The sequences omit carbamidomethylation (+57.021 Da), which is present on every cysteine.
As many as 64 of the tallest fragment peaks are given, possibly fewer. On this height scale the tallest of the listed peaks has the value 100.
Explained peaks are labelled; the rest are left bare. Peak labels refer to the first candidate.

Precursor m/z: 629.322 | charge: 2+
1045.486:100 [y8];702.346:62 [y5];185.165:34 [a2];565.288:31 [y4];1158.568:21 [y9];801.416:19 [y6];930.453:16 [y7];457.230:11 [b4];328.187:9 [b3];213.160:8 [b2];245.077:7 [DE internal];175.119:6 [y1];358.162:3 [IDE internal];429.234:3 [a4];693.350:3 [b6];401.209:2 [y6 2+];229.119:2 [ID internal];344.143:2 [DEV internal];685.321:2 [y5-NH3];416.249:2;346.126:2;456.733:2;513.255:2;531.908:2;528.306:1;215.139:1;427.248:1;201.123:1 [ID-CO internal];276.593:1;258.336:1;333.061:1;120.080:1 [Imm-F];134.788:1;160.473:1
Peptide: VIDEVHGFWR
Chance of being right: 99%
Modifications: none
Molecular formula: C59H84N16O15
Share of listed intensity explained: 95%
Protein: Inorganic pyrophosphatase (LOC113500459, A0A7E5W8Q6)
Position in protein: 268-277
Taxon: Trichoplusia ni
Order taken from the database: G7-W9

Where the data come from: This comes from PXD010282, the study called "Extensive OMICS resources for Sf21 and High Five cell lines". The study covers Spodoptera frugiperda and Trichoplusia ni. Sample conditions: strain: High Five; material: cells; extract: tryptic peptides, high pH reversed-phase prefractionated; method: MaxQuant Andromeda peak list, HCD FTMS. Enzymatic digestion was performed using trypsin. Peaks come from MaxQuant's processed lists, in which most multiply charged fragments are given as 1+.